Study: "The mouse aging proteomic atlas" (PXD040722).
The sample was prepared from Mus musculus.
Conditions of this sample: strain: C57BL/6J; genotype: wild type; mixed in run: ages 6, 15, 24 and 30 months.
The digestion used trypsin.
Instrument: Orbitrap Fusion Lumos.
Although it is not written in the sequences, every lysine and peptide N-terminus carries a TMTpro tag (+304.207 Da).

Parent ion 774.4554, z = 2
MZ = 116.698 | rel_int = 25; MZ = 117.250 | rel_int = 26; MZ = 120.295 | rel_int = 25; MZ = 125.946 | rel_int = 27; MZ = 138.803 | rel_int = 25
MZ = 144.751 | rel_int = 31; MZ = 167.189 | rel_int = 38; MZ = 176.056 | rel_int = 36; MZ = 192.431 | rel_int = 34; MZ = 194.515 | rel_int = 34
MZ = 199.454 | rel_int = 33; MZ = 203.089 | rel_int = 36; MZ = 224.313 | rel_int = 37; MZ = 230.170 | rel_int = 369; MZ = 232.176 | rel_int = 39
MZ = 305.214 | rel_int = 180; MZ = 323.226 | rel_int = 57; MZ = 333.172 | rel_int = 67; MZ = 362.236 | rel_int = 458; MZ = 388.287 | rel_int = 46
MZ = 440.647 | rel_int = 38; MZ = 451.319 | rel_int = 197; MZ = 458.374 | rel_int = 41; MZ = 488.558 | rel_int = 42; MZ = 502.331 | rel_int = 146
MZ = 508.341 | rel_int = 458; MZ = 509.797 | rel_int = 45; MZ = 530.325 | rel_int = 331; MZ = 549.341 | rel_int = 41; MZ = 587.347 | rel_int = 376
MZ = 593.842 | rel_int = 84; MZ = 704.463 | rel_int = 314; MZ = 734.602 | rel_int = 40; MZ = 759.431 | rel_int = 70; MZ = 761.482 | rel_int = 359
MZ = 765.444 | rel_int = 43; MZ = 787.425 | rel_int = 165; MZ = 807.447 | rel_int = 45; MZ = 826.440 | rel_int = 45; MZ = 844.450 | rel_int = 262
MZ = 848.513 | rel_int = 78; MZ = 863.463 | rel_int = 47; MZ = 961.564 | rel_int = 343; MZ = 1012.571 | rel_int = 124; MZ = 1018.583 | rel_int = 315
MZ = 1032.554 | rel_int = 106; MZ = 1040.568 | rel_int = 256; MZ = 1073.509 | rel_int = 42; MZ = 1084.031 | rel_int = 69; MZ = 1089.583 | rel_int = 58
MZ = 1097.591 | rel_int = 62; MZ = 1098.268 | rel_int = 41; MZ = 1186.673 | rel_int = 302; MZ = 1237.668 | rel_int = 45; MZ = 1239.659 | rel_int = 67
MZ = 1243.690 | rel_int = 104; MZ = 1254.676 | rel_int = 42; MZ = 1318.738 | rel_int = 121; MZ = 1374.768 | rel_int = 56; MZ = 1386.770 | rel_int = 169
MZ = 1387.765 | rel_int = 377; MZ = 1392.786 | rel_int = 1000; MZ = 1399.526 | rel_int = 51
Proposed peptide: GPAGP(+15.99)SGPVGK
Confidence: fairly high
Molecular formula: C56[13C]14H116N14[15N]4O20; Theoretical neutral mass: 1546.8964 Da; Precursor error: -0.1 ppm; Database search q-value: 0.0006; Protein: Collagen alpha-2(I) chain (Col1a2, Q01149)
Fragment ions:
  305.21 cleaved tag
  362.24 b1
  451.32 y1
  502.33 a3
  508.34 y2
  509.80 y8²⁺
  530.33 b3
  587.35 b4
  593.84 y10²⁺
  704.46 y4
  759.43 a6
  761.48 y5
  765.44 precursor-H2O²⁺
  787.43 b6
  826.44 b7-H2O
  844.45 b7
  848.51 y6
  961.56 y7
  1012.57 a9
  1018.58 y8
  1040.57 b9
  1097.59 b10
  1186.67 y10